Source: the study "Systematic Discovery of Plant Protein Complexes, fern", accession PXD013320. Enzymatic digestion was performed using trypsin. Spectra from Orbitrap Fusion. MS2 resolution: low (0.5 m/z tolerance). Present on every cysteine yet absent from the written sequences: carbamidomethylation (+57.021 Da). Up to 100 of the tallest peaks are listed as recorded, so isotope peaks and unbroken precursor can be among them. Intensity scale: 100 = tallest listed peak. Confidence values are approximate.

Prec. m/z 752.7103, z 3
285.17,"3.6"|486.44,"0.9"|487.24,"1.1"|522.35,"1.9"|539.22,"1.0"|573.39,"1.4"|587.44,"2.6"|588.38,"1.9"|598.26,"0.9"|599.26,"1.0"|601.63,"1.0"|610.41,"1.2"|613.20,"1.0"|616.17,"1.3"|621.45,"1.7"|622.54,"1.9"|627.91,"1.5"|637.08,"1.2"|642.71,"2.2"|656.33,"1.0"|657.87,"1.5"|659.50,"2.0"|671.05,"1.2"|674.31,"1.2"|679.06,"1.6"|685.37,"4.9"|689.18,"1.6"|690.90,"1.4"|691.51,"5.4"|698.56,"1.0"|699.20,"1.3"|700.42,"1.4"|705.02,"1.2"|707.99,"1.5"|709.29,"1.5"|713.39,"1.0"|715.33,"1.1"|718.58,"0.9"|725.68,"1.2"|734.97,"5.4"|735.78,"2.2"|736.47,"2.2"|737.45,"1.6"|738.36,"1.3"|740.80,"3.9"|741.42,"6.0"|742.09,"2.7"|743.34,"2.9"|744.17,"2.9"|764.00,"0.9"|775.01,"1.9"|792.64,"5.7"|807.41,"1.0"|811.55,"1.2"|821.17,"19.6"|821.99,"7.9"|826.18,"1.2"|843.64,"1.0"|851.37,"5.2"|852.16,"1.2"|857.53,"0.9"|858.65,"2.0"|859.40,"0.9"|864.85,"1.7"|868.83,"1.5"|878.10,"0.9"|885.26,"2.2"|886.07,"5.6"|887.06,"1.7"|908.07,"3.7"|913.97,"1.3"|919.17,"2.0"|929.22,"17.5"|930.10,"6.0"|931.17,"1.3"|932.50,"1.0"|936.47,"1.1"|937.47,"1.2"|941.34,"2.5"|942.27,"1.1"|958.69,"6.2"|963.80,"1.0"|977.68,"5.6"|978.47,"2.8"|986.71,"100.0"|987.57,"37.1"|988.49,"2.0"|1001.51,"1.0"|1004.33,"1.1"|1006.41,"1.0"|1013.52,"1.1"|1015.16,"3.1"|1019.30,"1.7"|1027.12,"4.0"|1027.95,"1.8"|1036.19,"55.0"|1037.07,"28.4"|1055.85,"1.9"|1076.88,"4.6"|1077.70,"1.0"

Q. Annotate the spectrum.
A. 792.64 y15++; 821.17 y16++ +G; 929.22 y18++ +SE; 986.71 y19++ +D; 1036.19 y20++ +V; 285.17 b3 +NAV

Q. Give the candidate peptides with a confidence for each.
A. NAVDSEGGEITVAAVHSMELVK [0.99]

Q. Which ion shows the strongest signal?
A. m/z 986.71 represents y19++, namely the last 19 residues (DSEGGEITVAAVHSMELVK), charge 2+.

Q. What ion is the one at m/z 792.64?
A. m/z 792.64 represents y15++, namely the last 15 residues (GEITVAAVHSMELVK), charge 2+.

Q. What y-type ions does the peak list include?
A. y15, y16, y18, y19 and y20.

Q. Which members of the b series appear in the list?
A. b3.